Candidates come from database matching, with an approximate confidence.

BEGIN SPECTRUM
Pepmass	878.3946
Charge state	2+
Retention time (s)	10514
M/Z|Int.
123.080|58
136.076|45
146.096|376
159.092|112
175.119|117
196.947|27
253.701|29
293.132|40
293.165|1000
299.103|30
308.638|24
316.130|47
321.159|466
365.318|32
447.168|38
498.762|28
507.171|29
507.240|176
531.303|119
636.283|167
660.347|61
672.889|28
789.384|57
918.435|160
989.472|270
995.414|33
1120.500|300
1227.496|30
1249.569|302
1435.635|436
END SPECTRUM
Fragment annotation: 175.119 is y1 | 531.303 is y4 | 660.347 is y5 | 789.384 is y6 | 918.435 is y7 | 989.472 is y8 | 1120.500 is y9 | 1249.569 is y10 | 1435.635 is y11 | 321.159 is b2 | 507.240 is b3 | 636.283 is b4 | 146.096 is a1 | 293.165 is a2 | 316.130 is WE internal | 447.168 is WEM internal | 159.092 is immonium W
Hits:
1. [Delta:H(2)C(2)]-FFWEMAEEEGWIR [fair]
Neutral mass: 1754.775 Da

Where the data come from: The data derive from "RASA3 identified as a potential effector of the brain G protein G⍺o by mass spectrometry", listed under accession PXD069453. The sample analysed here came from Mus musculus. Sample conditions: material: whole brain lysate immunoprecipitate; treatment: anti-Gαo IP, GDP; dose: 100 µM nucleotide; extract: gel plug in-gel tryptic digest. Proteolysis was carried out with trypsin. Spectra from Q Exactive Plus, fragmentation method HCD.